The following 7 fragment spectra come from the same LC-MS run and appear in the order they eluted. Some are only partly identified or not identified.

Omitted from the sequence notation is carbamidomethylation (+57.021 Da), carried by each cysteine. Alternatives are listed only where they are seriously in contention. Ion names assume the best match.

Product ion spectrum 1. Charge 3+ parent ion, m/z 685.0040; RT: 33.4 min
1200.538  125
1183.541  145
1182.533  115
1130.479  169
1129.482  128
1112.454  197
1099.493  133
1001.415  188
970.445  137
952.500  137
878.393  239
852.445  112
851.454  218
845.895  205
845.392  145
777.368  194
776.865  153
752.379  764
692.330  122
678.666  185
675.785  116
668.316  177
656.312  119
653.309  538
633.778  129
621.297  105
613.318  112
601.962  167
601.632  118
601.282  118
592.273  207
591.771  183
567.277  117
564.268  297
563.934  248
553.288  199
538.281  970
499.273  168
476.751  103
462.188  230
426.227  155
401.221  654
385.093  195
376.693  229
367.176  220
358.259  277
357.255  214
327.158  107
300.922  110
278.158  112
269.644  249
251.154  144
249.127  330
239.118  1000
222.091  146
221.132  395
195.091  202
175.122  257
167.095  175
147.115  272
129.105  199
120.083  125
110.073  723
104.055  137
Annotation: no ion series assigned
Leading candidate: no peptide assigned
Neutral mass: 2051.990 Da

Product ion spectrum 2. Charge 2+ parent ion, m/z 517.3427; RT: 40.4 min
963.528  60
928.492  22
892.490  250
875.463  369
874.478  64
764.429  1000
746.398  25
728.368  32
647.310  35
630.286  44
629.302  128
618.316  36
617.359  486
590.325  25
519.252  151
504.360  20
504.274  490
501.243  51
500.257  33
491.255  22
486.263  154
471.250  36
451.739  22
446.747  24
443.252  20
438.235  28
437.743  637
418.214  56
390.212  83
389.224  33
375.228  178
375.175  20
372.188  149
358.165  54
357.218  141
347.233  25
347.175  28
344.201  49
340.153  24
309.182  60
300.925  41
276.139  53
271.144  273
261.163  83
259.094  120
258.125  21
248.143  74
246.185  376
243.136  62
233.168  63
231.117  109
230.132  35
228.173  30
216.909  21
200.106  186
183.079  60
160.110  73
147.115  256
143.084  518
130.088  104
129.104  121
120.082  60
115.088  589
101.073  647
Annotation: no ion series assigned
Leading candidate: no reliable match
Neutral mass: 1032.671 Da

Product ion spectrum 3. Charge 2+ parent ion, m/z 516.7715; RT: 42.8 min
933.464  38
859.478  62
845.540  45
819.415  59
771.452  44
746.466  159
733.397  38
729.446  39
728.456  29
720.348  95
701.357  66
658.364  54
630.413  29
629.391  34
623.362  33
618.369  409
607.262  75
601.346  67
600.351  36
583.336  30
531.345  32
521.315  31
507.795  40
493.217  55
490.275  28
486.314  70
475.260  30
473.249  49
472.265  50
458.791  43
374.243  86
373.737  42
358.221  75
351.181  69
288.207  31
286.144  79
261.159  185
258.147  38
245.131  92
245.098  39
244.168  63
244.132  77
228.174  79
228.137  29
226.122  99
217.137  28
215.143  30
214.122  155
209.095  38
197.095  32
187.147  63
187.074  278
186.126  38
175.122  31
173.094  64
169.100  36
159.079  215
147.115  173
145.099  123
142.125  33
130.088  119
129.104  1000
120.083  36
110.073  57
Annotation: no ion series assigned
Leading candidate: no reliable match
Neutral mass: 1031.528 Da

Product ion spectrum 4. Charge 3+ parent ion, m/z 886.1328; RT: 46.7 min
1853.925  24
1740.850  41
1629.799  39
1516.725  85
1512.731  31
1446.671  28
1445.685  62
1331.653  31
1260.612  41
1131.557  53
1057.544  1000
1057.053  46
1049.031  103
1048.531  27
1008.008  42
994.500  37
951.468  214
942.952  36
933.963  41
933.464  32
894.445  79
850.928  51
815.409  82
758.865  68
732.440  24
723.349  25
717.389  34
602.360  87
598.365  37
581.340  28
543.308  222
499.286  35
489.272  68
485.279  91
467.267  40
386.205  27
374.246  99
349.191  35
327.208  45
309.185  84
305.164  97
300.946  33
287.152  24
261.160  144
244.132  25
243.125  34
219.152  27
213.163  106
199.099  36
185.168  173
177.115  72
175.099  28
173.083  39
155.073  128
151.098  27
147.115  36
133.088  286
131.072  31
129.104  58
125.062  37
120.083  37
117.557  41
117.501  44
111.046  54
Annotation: 147.115 y1 +K; 1331.653 y11; 1445.685 y12 +N; 723.349 y12++; 1516.725 y13 +A; 758.865 y13++; 1629.799 y14 +I; 815.409 y14++; 894.445 y16++ +GT; 129.104 y1-H2O; 244.132 y2-H2O; 120.083 immonium F
Leading candidate: LNWAIIGTGTIANEM[+15.9949]ATSFMKKDK
Certainty: about even
Close rivals: LNWAIIGTGTIANEMATSFM[+15.9949]KKDK - about even
Neutral mass: 2655.377 Da

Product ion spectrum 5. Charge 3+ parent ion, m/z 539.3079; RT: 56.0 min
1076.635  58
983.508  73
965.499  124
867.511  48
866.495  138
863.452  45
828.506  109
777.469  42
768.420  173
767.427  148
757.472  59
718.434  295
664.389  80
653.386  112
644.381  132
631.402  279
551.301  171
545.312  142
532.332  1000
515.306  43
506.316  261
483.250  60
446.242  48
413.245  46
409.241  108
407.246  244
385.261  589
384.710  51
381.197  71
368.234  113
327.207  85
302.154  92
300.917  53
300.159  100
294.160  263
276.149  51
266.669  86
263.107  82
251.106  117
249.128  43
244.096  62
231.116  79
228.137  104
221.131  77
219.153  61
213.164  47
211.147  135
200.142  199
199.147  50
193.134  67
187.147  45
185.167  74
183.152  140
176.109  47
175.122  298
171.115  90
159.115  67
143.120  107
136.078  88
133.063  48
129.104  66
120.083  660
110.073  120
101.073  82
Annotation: no ion series assigned
Leading candidate: unknown
Neutral mass: 1614.902 Da

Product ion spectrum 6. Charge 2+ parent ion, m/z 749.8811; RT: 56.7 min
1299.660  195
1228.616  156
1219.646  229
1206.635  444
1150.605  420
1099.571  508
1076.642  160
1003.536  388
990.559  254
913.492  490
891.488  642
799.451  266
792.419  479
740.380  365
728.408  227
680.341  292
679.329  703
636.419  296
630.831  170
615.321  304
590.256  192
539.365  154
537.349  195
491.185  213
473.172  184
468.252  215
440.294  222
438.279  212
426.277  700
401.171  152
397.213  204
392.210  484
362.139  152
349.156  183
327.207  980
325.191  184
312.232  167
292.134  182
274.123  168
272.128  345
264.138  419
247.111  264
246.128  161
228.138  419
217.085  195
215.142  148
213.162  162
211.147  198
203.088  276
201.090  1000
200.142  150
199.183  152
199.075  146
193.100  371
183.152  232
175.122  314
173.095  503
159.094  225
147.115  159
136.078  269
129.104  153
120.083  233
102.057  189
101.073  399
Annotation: no ion series assigned
Leading candidate: none found
Neutral mass: 1497.748 Da

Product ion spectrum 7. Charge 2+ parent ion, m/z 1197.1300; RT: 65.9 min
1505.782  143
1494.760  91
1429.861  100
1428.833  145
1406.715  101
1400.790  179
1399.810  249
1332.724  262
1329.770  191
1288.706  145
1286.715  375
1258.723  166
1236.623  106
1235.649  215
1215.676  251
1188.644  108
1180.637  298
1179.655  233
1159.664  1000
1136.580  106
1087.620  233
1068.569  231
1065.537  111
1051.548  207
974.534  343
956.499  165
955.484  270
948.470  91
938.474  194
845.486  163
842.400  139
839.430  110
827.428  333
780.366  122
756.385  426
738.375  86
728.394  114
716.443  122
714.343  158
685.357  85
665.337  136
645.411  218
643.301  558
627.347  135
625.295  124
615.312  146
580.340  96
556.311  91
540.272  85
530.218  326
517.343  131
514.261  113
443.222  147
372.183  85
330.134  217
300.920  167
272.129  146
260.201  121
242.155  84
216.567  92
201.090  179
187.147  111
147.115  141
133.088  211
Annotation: no ion series assigned
Leading candidate: no peptide assigned
Neutral mass: 2392.245 Da

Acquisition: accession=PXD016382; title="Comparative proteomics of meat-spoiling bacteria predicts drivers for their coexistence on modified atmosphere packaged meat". The sample: material: bacterial cells; medium: meat simulation medium; time: exponential growth phase. Digestion was done with trypsin. Acquisition details: instrument Q Exactive HF-X, fragmentation HCD.